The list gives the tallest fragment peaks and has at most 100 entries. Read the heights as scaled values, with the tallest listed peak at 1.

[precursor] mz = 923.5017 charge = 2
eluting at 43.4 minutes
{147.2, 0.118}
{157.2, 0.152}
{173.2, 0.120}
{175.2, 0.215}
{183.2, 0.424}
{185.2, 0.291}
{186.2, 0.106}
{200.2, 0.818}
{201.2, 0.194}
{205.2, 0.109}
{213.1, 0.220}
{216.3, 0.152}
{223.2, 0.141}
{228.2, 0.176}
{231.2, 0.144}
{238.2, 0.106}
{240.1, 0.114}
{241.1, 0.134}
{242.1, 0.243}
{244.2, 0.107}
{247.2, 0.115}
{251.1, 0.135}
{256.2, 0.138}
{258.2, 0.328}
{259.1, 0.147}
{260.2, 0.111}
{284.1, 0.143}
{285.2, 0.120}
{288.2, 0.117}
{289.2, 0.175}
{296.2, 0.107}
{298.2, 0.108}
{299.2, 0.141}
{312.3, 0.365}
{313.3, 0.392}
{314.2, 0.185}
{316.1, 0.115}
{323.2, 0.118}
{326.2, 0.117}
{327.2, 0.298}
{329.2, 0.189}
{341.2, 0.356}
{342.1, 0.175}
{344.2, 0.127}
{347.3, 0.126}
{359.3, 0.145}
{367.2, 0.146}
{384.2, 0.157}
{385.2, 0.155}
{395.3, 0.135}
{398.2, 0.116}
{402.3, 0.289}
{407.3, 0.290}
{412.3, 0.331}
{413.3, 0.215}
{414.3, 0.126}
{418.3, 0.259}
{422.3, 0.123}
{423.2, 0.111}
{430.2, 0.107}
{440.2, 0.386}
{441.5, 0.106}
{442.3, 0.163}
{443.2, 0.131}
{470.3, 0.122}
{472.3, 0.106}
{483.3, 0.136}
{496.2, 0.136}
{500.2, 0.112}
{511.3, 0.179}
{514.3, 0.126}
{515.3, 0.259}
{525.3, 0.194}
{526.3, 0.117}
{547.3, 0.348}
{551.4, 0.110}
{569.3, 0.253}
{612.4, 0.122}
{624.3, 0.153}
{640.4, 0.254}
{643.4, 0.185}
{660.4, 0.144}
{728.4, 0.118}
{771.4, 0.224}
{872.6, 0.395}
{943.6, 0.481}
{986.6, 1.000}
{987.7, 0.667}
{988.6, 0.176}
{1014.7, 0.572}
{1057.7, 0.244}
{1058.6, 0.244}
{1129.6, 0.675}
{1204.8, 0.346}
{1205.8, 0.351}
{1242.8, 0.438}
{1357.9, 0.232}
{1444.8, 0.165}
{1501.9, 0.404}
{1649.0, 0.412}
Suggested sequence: LAQETVFAPGTAIEASLK
Certainty: very high, 99%
Other contenders: none
Error: +0.3 ppm
Matched intensity: 29%
Backbone bonds with an ion: 12 of 17
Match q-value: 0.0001
Protein's organism: Apis mellifera
Ion assignments:
* 147.2 = y1
* 157.2 = a2
* 185.2 = b2
* 296.2 = b3-NH3
* 313.3 = b3
* 329.2 = y3-H2O
* 347.3 = y3
* 418.3 = y4
* 442.3 = b4
* 515.3 = a5
* 525.3 = b5-H2O
* 547.3 = y5
* 624.3 = b6-H2O
* 660.4 = y6
* 771.4 = b7-H2O
* 872.6 = y9-NH3
* 986.6 = y10
* 987.7 = y10 iso1
* 1014.7 = b10
* 1057.7 = y11
* 1204.8 = y12

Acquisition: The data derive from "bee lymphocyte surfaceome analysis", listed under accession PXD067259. Sample source (organism): Apis mellifera. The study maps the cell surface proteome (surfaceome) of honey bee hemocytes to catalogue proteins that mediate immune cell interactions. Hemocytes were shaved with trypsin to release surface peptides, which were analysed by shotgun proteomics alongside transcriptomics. Experimental condition: material: hemocytes; extract: cell-surface tryptic shaving peptides. Proteins were subjected to digestion with trypsin. MS instrument: Orbitrap Exploris 240 | fragmentation: HCD. Fragment m/z values are accurate only to about 0.5.